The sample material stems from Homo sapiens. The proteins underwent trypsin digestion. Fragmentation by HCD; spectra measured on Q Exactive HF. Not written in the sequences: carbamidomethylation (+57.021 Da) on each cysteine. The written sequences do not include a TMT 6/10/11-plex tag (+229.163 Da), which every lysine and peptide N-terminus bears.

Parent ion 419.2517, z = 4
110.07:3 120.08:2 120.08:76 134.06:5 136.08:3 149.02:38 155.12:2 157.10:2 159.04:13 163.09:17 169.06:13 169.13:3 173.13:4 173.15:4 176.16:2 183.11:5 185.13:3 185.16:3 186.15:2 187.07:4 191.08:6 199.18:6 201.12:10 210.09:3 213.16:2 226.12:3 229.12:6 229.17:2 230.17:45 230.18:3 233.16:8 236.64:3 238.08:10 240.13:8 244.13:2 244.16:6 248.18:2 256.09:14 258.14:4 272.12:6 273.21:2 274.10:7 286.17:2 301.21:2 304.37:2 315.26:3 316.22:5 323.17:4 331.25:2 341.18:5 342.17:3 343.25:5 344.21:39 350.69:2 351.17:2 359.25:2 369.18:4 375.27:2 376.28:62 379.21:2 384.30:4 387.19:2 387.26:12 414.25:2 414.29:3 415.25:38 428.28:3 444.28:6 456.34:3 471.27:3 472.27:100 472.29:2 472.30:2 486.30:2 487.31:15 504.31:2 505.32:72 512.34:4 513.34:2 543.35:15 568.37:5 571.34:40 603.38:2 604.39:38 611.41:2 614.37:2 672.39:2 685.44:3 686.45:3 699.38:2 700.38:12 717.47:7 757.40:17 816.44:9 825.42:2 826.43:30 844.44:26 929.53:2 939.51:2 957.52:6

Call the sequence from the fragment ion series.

The precursor sits at m/z 419.2517 with charge 4+, so the neutral mass is 1672.978 Da.

In the y series, reading runs from the C-terminus and begins at water plus a proton (19.018):
y1 376.28: +357.26 = K(+229.16)
y2 505.32: +129.04 = E
y3 604.39: +99.07 = V
y4 717.47: +113.08 = L/I
Last y -> MH+ (whole peptide): 956.51 = an open gap

b series, reading in from the N-terminus, initial value a proton (1.007):
b1 344.21: +343.20 = N with the terminal +229.16
b2 415.25: +71.04 = A
b3 472.27: +57.02 = G
b4 571.34: +99.07 = V
b5 700.38: +129.04 = E
b6 757.40: +57.02 = G
b7 844.44: +87.04 = S
b8 957.52: +113.08 = L/I

The peptide matched here is NAGVEGSLIVEK; its mass is calculated as 1672.977 Da. The ladders do not distinguish L from I.

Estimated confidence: very high
Explained peaks: 376.28: y1, 505.32: y2, 604.39: y3, 717.47: y4, 344.21: b1, 415.25: b2, 472.27: b3, 571.34: b4, 700.38: b5, 757.40: b6, 844.44: b7, 957.52: b8, 359.25: y1-NH3, 487.31: y2-H2O, 244.16: y2-H2O²⁺, 826.43: b7-H2O, 939.51: b8-H2O, 316.22: a1, 387.26: a2, 444.28: a3, 543.35: a4, 672.39: a5, 816.44: a7, 929.53: a8, 157.10: internal-GV, 169.06: internal-EG-H2O, 173.13: internal-SL-CO, 183.11: internal-SL-H2O, 185.16: internal-IV-CO, 187.07: internal-EG, 201.12: internal-SL, 213.16: internal-IV, 229.12: internal-VE, 240.13: internal-GSL-H2O, 256.09: internal-EGS-H2O, 258.14: internal-GSL, 274.10: internal-EGS, 387.19: internal-EGSL, 230.17: intact tag